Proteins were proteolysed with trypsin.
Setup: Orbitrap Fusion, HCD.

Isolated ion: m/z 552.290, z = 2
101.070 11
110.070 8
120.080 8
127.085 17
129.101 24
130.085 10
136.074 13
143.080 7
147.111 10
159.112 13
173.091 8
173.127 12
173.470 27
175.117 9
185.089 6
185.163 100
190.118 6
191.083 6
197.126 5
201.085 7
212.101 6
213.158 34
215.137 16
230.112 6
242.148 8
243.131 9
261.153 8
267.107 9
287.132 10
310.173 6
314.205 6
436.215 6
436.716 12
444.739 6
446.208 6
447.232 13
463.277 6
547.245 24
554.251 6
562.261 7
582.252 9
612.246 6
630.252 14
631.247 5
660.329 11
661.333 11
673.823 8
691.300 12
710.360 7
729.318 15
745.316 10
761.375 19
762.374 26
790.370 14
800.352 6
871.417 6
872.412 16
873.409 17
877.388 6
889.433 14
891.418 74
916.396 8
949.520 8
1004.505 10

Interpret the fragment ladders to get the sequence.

A precursor at m/z 552.290 with charge 2+ means a neutral mass of 1102.565 Da.

y series (read from the C-terminus; start 19.018, water plus a proton):
y1 147.111: +128.093 = K
y2 310.173: +163.062 = Y
y3 447.232: +137.059 = H
y4 562.261: +115.029 = D
y5 691.300: +129.039 = E
y6 790.370: +99.070 = V
y7 891.418: +101.048 = T
y8 1004.505: +113.087 = L/I
Last y -> MH+ (whole peptide): 99.07 = V

The b series is read from the N-terminus and starts from a proton (1.007):
b2 213.158: +212.151 = a gap that could be L/I + V
b3 314.205: +101.047 = T

For the matched peptide, VITVEDHYK, the calculated mass is 1102.566 Da. The masses do not tell L from I, so that choice is not read from the ladders.

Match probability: 0.99
Annotation: H immonium at 110.070, y1-H2O at 129.101, y1-NH3 at 130.085, Y immonium at 136.074, y1 at 147.111, a2 at 185.163, internal IT-H2O at 197.126, b2 at 213.158, internal IT at 215.137, y2 at 310.173, b3 at 314.205, y7²⁺ at 446.208, y3 at 447.232, y4 at 562.261, y5 at 691.300, y6 at 790.370, y7-H2O at 873.409, y7 at 891.418, y8 at 1004.505